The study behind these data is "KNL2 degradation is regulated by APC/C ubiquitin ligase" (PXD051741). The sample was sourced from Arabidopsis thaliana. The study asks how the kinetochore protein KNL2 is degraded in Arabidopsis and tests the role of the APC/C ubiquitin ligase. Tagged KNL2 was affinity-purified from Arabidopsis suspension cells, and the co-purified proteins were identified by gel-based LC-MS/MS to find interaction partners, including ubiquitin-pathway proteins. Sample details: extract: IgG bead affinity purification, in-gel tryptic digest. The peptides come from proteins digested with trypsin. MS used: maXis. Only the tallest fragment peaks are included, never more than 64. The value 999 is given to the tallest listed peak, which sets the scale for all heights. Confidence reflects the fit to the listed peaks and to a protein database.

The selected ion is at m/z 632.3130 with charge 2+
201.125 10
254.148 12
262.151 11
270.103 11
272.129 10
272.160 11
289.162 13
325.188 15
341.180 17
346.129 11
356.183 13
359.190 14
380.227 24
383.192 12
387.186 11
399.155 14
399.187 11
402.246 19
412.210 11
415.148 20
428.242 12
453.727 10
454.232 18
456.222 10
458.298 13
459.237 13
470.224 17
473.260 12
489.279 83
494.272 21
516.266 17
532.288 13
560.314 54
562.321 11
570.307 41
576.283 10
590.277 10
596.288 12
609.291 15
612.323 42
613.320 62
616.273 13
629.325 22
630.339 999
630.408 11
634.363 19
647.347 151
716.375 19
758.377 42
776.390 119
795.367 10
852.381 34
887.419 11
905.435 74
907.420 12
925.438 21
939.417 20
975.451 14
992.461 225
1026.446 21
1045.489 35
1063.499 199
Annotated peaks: {"y2": 289.162, "y3": 402.246, "y4": 489.279, "y5": 560.314, "y6": 647.347, "y7": 776.390, "y8": 905.435, "y9": 992.461, "y10": 1063.499, "b2": 201.125, "b3": 272.160, "b4": 359.190, "y7-H2O": 758.377, "y8-H2O": 887.419, "y10-H2O": 1045.489, "b3-H2O": 254.148, "b4-H2O": 341.180, "b5-H2O": 470.224}
Top hit: SLASEESASLNR
Probability: 99%
Modifications: none
Calculated monoisotopic mass: 1262.6103 Da
Explained intensity: 39%
Bonds covered: 9 of 11
Observed mass: 1262.611 Da
Stretches of unproven order: S1-L2, N11-R12